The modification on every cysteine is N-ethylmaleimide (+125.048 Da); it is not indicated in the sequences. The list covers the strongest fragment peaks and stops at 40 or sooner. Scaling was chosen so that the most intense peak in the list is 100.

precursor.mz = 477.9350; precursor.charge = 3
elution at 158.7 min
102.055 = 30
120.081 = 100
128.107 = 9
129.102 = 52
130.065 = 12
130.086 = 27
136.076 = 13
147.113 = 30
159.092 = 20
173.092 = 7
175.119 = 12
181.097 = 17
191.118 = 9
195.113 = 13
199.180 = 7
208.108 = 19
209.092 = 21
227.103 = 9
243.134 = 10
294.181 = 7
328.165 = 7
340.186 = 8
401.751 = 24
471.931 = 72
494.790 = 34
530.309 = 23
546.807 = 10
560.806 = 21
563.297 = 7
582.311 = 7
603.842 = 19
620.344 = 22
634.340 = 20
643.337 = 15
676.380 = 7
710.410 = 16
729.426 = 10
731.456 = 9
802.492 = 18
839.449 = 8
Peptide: QPFAWAARPLFK (confidence 99%)
Mods: none | Mass error: +0.6 ppm | From protein: Zizimin, isoform K (Ziz, M9PCG3) | Protein positions: 673-684 | Species: Drosophila melanogaster | Neutral mass: 1430.783 Da | Order not shown by the fragments: Q1-P2, A7-L10
Matched peaks:
102.055 = 30 none
120.081 = 100 imm. F
128.107 = 9 none
129.102 = 52 y1-18
130.065 = 12 none
130.086 = 27 y1-17
136.076 = 13 none
147.113 = 30 y1
159.092 = 20 imm. W
173.092 = 7 none
175.119 = 12 none
181.097 = 17 none
191.118 = 9 none
195.113 = 13 none
199.180 = 7 none
208.108 = 19 b2-18
209.092 = 21 b2-17
227.103 = 9 none
243.134 = 10 none
294.181 = 7 y2
328.165 = 7 none
340.186 = 8 none
401.751 = 24 y7^2+
471.931 = 72 p-18^3+
494.790 = 34 y8^2+
530.309 = 23 y9^2+
546.807 = 10 none
560.806 = 21 b10-18^2+
563.297 = 7 none
582.311 = 7 none
603.842 = 19 y10^2+
620.344 = 22 none
634.340 = 20 b11-18^2+
643.337 = 15 none
676.380 = 7 none
710.410 = 16 none
729.426 = 10 none
731.456 = 9 y6
802.492 = 18 y7
839.449 = 8 none

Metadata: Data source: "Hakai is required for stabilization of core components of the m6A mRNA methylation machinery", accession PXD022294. Source species: Drosophila melanogaster. The proteins had been digested by trypsin. Spectra from Q Exactive Plus, fragmentation method HCD.